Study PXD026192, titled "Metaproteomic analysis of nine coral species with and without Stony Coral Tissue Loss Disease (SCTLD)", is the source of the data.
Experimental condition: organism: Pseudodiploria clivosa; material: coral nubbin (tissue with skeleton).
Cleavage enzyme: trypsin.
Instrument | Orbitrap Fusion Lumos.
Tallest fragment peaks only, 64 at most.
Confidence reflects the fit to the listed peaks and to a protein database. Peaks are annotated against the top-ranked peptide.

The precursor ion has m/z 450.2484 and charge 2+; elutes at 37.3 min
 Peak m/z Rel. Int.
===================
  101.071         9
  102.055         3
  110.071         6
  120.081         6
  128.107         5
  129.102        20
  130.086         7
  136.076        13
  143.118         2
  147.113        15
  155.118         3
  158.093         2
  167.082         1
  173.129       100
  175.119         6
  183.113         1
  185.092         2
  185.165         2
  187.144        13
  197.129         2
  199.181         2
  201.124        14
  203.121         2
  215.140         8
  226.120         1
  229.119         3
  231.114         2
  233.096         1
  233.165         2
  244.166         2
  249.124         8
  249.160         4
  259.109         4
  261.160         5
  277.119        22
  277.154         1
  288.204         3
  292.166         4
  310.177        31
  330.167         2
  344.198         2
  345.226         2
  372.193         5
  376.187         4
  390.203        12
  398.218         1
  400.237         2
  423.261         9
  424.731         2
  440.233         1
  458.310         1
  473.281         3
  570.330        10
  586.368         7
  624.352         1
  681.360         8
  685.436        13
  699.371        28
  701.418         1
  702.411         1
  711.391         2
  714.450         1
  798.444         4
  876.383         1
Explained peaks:
y1 +K	147.113
y2 +Y	310.177
y3 +L	423.261
y4 +F	570.330
y5 +E	699.371
y6 +V	798.444
b2 +TV	201.124
b3 +E	330.167
y1-H2O	129.102
y1-NH3	130.086
y2-H2O	292.166
y4-NH3++	277.154
y5-H2O	681.360
b2-H2O	183.113
a2	173.129
internal VE	229.119
internal FL-CO	233.165
internal EF-CO	249.124
internal EF-H2O	259.109
internal FL	261.160
internal EF	277.119
internal EFL-H2O	372.193
internal VEF	376.187
internal EFL	390.203
imm E	102.055
imm F	120.081
imm Y	136.076
Candidate peptides: {"TVEFLYK": "near certain, 99%"}
Modifications: none; Theoretical neutral mass: 898.4800 Da; Precursor mass error: +2.5 ppm; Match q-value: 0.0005; Order not shown by the fragments: none